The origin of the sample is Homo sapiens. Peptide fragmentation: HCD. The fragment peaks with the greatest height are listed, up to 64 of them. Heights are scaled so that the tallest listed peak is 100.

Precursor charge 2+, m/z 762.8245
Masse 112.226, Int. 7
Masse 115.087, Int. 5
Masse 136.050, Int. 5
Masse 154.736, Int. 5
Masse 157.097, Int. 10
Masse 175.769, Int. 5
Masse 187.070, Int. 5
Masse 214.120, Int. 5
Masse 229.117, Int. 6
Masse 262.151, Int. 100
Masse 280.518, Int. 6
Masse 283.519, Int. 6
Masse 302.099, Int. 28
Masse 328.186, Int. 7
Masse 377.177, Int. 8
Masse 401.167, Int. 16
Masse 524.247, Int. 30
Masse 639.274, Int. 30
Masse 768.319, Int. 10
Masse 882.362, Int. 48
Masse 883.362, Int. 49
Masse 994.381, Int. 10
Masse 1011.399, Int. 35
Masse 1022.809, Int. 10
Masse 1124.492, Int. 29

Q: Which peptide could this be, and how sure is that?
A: VGEDLENEDFDSR, near certain, 99%

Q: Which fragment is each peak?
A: 157.10 -> b2+; 187.07 -> internal GE; 229.12 -> internal DL; 262.15 -> y2+; 302.10 -> internal GED; 377.18 -> y3+; 401.17 -> b4+; 524.25 -> y4+; 639.27 -> y5+; 768.32 -> y6+; 882.36 -> y7+; 883.36 -> y7+ isotope; 994.38 -> y8-NH3+; 1011.40 -> y8+; 1124.49 -> y9+

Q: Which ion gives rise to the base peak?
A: Identity of m/z 262.151: y2+ - the last 2 residues (SR), charge 1+.

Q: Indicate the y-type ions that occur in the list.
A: y2, y3, y4, y5, y6, y7, y8 and y9.